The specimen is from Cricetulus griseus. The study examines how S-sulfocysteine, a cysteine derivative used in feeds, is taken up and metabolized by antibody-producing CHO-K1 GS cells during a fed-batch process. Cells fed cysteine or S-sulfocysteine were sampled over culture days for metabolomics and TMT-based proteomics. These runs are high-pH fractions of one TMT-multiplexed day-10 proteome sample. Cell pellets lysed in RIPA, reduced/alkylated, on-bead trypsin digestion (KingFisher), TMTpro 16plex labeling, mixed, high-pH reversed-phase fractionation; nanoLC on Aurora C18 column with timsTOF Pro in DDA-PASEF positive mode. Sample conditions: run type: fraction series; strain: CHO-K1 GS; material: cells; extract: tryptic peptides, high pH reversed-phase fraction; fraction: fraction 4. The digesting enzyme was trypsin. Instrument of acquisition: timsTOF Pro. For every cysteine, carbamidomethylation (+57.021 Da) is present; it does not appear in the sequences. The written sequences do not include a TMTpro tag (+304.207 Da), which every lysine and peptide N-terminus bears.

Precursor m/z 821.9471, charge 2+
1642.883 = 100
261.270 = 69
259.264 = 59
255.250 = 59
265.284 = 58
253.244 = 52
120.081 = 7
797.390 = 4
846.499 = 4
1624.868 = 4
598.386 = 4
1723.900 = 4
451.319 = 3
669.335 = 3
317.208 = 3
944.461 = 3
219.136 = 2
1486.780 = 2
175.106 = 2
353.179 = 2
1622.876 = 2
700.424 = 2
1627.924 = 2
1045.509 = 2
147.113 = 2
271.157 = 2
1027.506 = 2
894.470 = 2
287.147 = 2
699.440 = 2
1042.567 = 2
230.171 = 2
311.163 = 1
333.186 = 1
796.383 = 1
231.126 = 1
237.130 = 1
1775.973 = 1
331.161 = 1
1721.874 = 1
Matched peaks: 451.32 y1 +K, 598.39 y2 +F, 699.44 y3 +T, 846.50 y4 +F, 669.34 b3 +CGF, 797.39 b4 +Q, 944.46 b5 +F, 1045.51 b6 +T, 1027.51 b6-18, 1642.88 parent, 120.08 imm(F)
Ranking:
  CGFQFTFK [moderate]